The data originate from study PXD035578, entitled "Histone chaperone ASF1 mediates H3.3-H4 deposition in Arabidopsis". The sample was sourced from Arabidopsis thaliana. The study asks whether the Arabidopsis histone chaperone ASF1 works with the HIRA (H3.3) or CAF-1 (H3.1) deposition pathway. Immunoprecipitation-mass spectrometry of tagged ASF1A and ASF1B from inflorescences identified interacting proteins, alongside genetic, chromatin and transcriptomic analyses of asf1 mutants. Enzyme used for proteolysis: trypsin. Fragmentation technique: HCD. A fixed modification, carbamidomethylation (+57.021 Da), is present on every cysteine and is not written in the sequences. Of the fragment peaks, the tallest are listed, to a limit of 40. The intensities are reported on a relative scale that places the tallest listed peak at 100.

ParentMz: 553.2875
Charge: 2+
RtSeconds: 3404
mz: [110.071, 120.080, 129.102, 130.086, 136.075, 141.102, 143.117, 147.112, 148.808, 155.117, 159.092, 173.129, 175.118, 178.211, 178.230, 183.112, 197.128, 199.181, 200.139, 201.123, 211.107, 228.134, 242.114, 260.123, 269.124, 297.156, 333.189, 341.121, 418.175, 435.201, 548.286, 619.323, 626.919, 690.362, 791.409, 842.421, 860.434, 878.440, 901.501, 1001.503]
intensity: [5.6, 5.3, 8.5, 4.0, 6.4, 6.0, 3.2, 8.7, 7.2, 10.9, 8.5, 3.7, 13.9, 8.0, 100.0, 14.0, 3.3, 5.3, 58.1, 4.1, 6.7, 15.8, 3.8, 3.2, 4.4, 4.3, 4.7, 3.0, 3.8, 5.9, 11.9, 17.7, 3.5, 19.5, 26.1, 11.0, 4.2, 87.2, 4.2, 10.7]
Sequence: NLSTAALMER (very high)
Formula: C45H80N14O16S | Calculated monoisotopic mass: 1104.5597 Da | Error: +0.6 ppm | Matched intensity: 57% | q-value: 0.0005 | Observed mass: 1104.560 Da
Labelled peaks: y1 (175.118), y3 (435.201), y4 (548.286), y5 (619.323), y6 (690.362), y7 (791.409), y8 (878.440), b2 (228.134), y3-NH3 (418.175), y8-H2O (860.434), b2-NH3 (211.107), b3-H2O (297.156), a2 (200.139), internal LS-CO (173.129), internal LS-H2O (183.112), internal LS (201.123), internal STA-H2O (242.114), internal STA (260.123)